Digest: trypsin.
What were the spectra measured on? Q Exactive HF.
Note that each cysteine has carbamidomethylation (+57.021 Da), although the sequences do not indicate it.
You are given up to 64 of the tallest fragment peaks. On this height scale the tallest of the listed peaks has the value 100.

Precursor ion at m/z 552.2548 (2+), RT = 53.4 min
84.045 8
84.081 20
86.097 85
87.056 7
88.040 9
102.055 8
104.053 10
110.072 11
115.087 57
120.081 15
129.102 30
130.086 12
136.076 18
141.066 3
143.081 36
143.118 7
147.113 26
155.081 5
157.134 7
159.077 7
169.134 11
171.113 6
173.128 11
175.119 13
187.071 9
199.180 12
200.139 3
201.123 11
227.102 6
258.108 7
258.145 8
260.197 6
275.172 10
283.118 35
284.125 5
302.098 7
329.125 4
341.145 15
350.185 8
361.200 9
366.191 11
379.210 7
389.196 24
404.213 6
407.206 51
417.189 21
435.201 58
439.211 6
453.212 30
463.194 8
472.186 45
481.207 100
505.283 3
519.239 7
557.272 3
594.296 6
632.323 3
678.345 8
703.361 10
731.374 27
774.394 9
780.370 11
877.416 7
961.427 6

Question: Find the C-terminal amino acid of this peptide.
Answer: That is lysine (K).

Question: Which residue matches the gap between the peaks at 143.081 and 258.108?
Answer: Here the gap is 115.027, a match for aspartate (D) with its residue mass of 115.027.

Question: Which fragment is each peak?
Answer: 147.11 y1 +K, 260.20 y2 +L, 505.28 y4 +NM, 731.37 y6 +PE, 366.19 y6++, 961.43 y8 +DD, 143.08 b2 +AA, 258.11 b3 +D, 129.10 y1-H2O, 130.09 y1-NH3, 115.09 a2, 302.10 internal-ADD, 341.15 internal-PEN, 472.19 internal-PENM, 84.05 immonium E-H2O, 84.08 immonium K-NH3, 86.10 immonium L/I, 87.06 immonium N, 88.04 immonium D, 102.06 immonium E, 104.05 immonium M

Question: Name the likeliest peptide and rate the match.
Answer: AADDPENMLK [0.99]

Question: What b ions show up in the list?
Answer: b2 and b3.